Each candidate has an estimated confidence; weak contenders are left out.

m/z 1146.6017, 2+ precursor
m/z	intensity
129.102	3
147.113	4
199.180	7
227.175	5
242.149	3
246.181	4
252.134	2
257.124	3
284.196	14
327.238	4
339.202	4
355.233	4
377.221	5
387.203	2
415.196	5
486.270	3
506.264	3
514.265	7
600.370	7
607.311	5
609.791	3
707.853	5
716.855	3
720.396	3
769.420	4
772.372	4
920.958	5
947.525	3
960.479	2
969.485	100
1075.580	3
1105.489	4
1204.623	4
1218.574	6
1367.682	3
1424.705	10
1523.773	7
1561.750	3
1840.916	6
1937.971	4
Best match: LIGAPPGYVGYEQGGLLTEMVK (prob. 0.99)
Mass error: +0.7 ppm | Share of listed intensity explained: 84% | Bond coverage: 16 of 21 | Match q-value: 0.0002 | Neutral mass: 2291.189 Da
Annotated peaks: 147.113 y1 | 246.181 y2 | 377.221 y3 | 506.264 y4 | 607.311 y5 | 720.396 y6 | 947.525 y9 | 1075.580 y10 | 1204.623 y11 | 1367.682 y12 | 1424.705 y13 | 1523.773 y14 | 1840.916 y17 | 920.958 y17++ | 1937.971 y18 | 969.485 y18++ | 227.175 b2 | 284.196 b3 | 355.233 b4 | 769.420 b8 | 129.102 y1-H2O | 960.479 y18-H2O++ | 199.180 a2 | 327.238 a4 | 242.149 int IGA | 252.134 int PPG | 339.202 int IGAP | 415.196 int PPGY | 514.265 int PPGYV

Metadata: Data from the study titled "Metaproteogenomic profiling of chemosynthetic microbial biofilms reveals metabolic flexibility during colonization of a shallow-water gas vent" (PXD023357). Conditions of this sample: organism: microbial mat metagenome (Epsilon- and Gammaproteobacteria); material: filamentous microbial biofilm; setting: shallow-water marine gas vent, about 3 m depth; extract: total protein, Laemmli buffer and urea, in-gel trypsin digest; method: label-free nanoLC-MS/MS, C18, Q Exactive HF, data-dependent acquisition. Protease: trypsin.